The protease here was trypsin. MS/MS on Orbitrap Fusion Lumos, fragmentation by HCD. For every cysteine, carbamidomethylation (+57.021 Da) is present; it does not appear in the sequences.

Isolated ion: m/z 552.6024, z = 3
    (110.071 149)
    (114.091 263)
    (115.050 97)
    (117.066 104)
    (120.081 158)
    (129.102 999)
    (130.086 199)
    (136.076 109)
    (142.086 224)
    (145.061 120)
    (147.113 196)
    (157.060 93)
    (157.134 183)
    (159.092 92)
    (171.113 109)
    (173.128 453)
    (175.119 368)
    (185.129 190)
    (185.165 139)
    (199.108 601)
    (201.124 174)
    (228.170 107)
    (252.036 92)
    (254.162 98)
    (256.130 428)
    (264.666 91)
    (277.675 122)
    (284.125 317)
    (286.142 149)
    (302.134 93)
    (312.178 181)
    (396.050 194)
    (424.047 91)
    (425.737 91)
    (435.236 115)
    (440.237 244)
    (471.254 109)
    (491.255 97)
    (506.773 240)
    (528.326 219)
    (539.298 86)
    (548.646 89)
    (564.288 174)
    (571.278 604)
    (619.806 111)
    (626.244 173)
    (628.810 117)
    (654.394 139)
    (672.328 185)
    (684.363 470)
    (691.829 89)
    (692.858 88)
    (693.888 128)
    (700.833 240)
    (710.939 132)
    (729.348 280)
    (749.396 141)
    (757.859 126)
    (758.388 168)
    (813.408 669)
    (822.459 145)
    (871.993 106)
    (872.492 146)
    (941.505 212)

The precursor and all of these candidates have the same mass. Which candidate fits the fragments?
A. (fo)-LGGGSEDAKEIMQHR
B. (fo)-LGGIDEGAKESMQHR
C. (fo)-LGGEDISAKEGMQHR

A. In terms of matched b and y ions, the counts are 19 for A, 11 for B and 11 for C.

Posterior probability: 0.90
Fragment annotation: immonium H at 110.07, a1 at 114.09, int GG at 115.05, int GS-CO at 117.07, b1 at 142.09, int GS at 145.06, a2 at 171.11, y1 at 175.12, b2 at 199.11, b3 at 256.13, y4^2 at 286.14, y2 at 312.18, y3 at 440.24, y7^2 at 471.25, y8^2 at 506.77, y9^2 at 564.29, y4 at 571.28, y10-H2O^2 at 619.81, b7-H2O at 626.24, y10^2 at 628.81, y11^2 at 672.33, y5 at 684.36, y12-H2O^2 at 691.83, y12^2 at 700.83, y13^2 at 729.35, y14^2 at 757.86, y6 at 813.41, y7 at 941.51